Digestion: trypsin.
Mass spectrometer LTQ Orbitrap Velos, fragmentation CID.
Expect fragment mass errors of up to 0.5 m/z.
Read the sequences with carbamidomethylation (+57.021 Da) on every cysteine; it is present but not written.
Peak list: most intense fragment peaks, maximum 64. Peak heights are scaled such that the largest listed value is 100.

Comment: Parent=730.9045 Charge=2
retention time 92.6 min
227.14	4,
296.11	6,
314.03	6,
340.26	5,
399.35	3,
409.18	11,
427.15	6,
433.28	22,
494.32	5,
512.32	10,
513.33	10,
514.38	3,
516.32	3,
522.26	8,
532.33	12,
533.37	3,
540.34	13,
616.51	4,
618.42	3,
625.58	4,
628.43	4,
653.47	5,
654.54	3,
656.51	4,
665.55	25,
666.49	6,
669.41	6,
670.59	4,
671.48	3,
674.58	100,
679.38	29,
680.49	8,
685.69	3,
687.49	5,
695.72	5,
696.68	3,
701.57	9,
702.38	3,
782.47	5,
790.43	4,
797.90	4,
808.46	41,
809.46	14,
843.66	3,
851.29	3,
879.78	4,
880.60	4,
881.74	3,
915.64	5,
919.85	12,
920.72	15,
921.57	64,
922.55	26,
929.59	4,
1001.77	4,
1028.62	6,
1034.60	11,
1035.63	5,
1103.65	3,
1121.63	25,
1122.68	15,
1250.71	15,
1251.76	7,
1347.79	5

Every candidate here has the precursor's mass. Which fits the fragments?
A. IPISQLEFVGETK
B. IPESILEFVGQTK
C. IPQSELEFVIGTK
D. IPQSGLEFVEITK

IPESILEFVGQTK (B). Matching the b and y ions to the spectrum gives 9 for A, 18 for B, 7 for C and 7 for D.

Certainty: very strong
Fragment annotation: b3 at 340.26 | a4 at 399.35 | b4-18 at 409.18 | b4 at 427.15 | y4 at 433.28 | a5 at 512.32 | b5-18 at 522.26 | y5 at 532.33 | y5 13C at 533.37 | b5 at 540.34 | b6 at 653.47 | y12-18(2+) at 665.55 | y12(2+) at 674.58 | y6 at 679.38 | y6 13C at 680.49 | b7 at 782.47 | y7-18 at 790.43 | y7 at 808.46 | y7 13C at 809.46 | y8 at 921.57 | y8 13C at 922.55 | b8 at 929.59 | b9 at 1028.62 | y9 at 1034.60 | y9 13C at 1035.63 | y10-18 at 1103.65 | y10 at 1121.63 | y10 13C at 1122.68 | y11 at 1250.71 | y11 13C at 1251.76 | y12 at 1347.79